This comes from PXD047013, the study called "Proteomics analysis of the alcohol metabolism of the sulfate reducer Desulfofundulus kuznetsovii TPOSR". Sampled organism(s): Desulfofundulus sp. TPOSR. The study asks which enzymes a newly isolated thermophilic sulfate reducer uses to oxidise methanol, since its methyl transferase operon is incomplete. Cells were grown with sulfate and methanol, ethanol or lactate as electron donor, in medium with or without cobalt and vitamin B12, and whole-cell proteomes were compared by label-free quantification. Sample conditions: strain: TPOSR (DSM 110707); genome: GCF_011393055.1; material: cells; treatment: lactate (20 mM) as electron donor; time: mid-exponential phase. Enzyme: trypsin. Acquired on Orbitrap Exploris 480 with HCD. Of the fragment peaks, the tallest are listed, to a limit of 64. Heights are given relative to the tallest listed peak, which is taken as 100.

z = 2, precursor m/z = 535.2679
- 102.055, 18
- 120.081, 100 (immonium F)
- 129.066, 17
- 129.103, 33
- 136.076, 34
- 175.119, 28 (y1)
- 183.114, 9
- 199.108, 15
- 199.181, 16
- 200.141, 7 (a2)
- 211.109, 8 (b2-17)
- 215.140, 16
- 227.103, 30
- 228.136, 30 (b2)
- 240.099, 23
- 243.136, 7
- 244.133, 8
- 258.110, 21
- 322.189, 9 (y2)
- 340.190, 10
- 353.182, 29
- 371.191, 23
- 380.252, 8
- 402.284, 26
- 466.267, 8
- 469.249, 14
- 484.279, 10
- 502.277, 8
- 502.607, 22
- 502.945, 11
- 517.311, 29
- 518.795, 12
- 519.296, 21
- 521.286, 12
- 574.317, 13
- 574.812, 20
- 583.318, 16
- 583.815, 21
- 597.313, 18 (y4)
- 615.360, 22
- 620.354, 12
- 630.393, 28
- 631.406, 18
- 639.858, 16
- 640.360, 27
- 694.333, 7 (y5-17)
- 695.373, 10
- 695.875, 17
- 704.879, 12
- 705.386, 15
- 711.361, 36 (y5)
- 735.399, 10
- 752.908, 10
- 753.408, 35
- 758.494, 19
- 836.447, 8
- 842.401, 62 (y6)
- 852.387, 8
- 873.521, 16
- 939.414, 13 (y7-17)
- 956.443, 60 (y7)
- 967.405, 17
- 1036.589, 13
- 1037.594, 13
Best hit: INMNQFFR
Estimated confidence: 99%
Formula: C48H72N14O12S; Precursor mass error: +3.5 ppm; Share of listed intensity explained: 30%; Backbone bonds with an ion: 6 of 7; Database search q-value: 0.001; Protein: NADH-quinone oxidoreductase subunit I (SAMN02745219_02984, A0A1M6KW33); Residues: 107-114; Order not shown by the fragments: Q5-F6